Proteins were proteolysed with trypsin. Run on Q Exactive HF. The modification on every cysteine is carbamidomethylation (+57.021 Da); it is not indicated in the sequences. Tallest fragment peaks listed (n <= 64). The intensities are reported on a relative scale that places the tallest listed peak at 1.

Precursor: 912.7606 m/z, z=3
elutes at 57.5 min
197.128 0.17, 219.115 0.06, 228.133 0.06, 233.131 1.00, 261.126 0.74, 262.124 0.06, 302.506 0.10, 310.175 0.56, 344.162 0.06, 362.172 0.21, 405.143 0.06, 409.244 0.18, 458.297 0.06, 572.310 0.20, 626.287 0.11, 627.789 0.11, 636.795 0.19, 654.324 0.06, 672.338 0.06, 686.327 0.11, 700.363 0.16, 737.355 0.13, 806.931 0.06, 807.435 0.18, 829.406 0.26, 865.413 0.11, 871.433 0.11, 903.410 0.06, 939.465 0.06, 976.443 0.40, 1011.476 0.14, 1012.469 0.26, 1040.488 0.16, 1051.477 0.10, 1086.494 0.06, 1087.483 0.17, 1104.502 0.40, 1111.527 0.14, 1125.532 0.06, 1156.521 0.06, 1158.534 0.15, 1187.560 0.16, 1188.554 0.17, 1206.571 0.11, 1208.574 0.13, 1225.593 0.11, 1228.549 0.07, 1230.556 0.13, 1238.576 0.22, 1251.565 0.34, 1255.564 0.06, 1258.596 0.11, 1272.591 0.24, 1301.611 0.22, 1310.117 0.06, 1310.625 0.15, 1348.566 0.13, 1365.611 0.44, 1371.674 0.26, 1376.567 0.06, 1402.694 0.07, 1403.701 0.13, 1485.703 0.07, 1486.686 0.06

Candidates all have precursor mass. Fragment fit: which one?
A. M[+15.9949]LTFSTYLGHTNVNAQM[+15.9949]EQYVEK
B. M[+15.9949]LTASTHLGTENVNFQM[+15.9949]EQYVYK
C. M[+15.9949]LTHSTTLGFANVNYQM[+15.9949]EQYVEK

The answer is B.

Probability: 99%
Fragment assignments:
* 310.175 = y2
* 409.244 = y3
* 572.310 = y4
* 700.363 = y5
* 829.406 = y6
* 976.443 = y7
* 1104.502 = y8
* 1251.565 = y9
* 626.287 = y9++
* 1365.611 = y10
* 1238.576 = y21++
* 261.126 = b2
* 362.172 = b3
* 871.433 = b8
* 1158.534 = b11
* 1272.591 = b12
* 636.795 = b12++
* 686.327 = b13++
* 1485.703 = b14
* 1086.494 = y8-H2O
* 1087.483 = y8-NH3
* 1301.611 = y10-CH4SO
* 1348.566 = y10-NH3
* 1206.571 = y21-CH4SO++
* 197.128 = b2-CH4SO
* 344.162 = b3-H2O
* 807.435 = b8-CH4SO
* 1011.476 = b10-H2O
* 1255.564 = b12-NH3
* 627.789 = b12-H2O++
* 233.131 = a2
* 405.143 = int. QM[+15.9949]E
Probably co-isolated: LNYQPREEDLIEGEGEQGEQTFR, charge 3, m/z 913.09; its peaks: b2 228.133, y6 737.355, y7 865.413, y9 1051.477, b10 1258.596